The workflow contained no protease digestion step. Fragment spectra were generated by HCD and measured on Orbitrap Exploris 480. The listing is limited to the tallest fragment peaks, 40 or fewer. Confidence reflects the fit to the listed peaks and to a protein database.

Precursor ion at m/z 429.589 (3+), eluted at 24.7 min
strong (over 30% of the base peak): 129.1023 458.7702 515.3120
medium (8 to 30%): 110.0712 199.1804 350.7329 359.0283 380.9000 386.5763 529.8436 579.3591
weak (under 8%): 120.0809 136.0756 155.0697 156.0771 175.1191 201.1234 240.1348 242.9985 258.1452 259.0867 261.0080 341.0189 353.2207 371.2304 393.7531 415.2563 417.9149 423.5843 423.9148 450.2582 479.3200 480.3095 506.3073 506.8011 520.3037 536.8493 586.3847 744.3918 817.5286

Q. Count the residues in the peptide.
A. It has 11 residues.

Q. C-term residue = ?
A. The residue is arginine (R).

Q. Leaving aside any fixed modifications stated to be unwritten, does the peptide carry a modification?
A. Yes, the following: acetylation on the N-terminus.

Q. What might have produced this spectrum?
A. [Acetyl]-SKISEAVKRAR (confidence 99%)

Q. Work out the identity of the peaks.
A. 175.1191: y1 | 201.1234: int IS | 240.1348: b2-H2O | 258.1452: b2 | 350.7329: y6++ | 353.2207: b3-H2O | 371.2304: b3 | 386.5763: y10+++ | 415.2563: y7++ | 423.5843: prec-H2O+++ | 423.9148: prec-NH3+++ | 450.2582: y8-NH3++ | 458.7702: y8++ | 506.3073: y9-H2O++ | 506.8011: y9-NH3++ | 515.3120: y9++ | 579.3591: y10++